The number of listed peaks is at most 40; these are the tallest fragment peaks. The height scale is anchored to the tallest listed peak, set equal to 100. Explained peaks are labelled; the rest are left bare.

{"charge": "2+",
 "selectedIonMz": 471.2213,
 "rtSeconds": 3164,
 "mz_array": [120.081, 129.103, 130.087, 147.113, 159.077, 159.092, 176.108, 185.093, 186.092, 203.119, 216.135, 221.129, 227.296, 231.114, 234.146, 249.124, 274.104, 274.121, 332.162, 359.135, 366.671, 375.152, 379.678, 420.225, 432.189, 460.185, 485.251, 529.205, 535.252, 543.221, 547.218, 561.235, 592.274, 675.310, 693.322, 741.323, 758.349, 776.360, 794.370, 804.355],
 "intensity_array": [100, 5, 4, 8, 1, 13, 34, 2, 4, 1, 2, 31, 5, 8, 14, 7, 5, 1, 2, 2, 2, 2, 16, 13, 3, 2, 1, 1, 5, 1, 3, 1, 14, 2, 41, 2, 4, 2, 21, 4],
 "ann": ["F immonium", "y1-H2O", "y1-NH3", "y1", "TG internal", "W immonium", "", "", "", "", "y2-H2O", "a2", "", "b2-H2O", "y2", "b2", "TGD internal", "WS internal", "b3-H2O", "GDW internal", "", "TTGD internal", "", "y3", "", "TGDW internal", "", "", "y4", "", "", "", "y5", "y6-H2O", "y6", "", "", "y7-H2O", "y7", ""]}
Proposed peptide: FTTGDWSK
Est. probability: 99%
Elemental formula: C43H60N10O14
Monoisotopic mass: 940.4290 Da
Explained intensity: 78%

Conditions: The sample was taken from Arabidopsis thaliana. Sample conditions: strain: Col-0; material: seedlings, 7-day-old; extract: streptavidin pull-down of biotinylated proteins, on-bead trypsin digest. Digestion of the proteins employed trypsin. MS2 spectra: HCD, acquired on Orbitrap Exploris 480.